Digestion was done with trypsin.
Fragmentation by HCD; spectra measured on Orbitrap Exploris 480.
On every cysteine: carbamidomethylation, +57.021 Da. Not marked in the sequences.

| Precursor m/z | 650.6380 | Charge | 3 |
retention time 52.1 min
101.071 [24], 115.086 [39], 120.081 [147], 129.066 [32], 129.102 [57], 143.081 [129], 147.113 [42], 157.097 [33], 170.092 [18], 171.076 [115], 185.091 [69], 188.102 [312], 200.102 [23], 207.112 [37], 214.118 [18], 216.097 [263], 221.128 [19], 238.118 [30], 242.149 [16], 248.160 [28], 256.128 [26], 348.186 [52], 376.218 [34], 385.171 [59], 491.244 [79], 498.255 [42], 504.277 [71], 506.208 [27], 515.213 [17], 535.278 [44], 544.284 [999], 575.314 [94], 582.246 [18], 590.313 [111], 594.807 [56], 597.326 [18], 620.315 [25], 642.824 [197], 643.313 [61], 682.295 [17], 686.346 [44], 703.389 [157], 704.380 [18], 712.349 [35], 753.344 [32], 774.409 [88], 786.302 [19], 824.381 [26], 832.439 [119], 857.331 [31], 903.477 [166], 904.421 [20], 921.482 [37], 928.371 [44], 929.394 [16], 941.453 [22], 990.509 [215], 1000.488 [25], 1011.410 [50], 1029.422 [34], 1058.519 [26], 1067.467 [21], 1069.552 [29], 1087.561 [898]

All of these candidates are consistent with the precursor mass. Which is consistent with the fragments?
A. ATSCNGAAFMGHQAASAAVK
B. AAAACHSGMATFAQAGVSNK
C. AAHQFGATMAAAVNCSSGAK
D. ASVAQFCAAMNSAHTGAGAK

Chosen: B (AAAACHSGMATFAQAGVSNK).

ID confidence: high
Peak assignments: 147.113 y1, 348.186 y3, 504.277 y5, 575.314 y6, 774.409 y8, 921.482 y9, 904.421 y18++, 143.081 b2, 214.118 b3, 582.246 b6, 857.331 b9, 928.371 b10, 1029.422 b11, 515.213 b11++, 129.102 y1-H2O, 686.346 y7-NH3, 903.477 y9-H2O, 824.381 y16-H2O++, 1011.410 b11-H2O, 506.208 b11-H2O++, 115.086 a2, 101.071 imm(Q), 120.081 imm(F)